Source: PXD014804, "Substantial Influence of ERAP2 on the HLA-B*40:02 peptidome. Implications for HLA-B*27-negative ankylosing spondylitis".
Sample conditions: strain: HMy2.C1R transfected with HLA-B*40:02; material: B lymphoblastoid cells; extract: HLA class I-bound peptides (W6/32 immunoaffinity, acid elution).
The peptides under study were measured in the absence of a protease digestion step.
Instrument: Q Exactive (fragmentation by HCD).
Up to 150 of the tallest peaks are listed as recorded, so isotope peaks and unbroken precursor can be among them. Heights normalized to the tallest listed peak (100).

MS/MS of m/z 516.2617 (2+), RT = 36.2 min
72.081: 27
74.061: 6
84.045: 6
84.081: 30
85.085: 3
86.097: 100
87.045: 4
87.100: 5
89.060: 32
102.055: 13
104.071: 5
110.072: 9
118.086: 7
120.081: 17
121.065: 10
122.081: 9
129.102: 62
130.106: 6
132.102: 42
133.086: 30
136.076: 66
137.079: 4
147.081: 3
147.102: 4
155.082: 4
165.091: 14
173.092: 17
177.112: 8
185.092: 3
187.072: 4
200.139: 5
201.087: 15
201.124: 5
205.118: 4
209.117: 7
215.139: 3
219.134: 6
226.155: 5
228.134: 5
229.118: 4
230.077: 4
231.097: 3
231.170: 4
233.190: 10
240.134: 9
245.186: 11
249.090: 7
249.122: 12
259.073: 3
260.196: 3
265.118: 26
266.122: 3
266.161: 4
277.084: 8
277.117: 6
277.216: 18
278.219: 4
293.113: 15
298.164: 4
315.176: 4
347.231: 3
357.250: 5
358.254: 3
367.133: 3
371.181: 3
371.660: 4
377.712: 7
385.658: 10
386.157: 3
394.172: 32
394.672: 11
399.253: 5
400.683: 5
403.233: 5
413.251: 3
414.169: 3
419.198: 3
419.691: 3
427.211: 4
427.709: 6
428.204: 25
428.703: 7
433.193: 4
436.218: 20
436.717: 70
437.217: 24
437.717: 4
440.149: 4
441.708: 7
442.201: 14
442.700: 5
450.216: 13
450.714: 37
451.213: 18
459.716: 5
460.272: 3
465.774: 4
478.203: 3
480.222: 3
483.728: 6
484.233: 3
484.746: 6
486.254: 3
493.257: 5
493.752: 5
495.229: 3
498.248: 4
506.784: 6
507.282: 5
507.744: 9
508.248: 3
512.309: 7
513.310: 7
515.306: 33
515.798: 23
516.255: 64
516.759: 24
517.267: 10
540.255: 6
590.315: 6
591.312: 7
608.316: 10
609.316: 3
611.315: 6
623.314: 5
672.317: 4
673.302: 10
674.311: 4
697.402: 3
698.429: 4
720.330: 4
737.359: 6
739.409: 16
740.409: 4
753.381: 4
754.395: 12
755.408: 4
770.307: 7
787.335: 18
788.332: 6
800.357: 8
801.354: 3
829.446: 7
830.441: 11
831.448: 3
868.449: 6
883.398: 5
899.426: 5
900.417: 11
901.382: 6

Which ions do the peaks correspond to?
{"132.102": "y1", "245.186": "y2", "611.315": "y5", "739.409": "y6", "868.449": "y7", "293.113": "b2", "787.335": "b6", "394.172": "b6^2+", "900.417": "b7", "450.714": "b7^2+", "540.255": "b4-18", "770.307": "b6-17", "385.658": "b6-17^2+", "883.398": "b7-17", "441.708": "b7-18^2+", "442.201": "b7-17^2+", "265.118": "a2", "507.744": "parent-17^2+", "367.133": "HDN internal", "480.222": "HDNL internal", "495.229": "KHDN internal", "84.045": "Imm-E-18", "84.081": "Imm-K-17", "86.097": "Imm-L/I", "102.055": "Imm-E", "110.072": "Imm-H", "136.076": "Imm-Y", "85.085": "Imm-K-17 M+1", "87.100": "Imm-L/I M+1", "137.079": "Imm-Y M+1", "266.122": "a2 M+1", "386.157": "b6-17^2+ M+1", "394.672": "b6^2+ M+1", "442.700": "b7-17^2+ M+1", "451.213": "b7^2+ M+1", "508.248": "parent-17^2+ M+1", "740.409": "y6 M+1", "788.332": "b6 M+1"}

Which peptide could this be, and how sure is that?
YEKHDNLL
Conf.: 0.99

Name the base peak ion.
Peak at m/z 86.097, assigned Imm-L/I: the immonium ion of leucine or isoleucine.

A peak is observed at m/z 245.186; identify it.
The ion at m/z 245.186 is y2, corresponding to the last 2 residues (LL), charge 1+.

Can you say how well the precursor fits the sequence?
With a calculated m/z of 516.2615, the error comes to +0.5 ppm.

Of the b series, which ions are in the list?
b2, b6 and b7.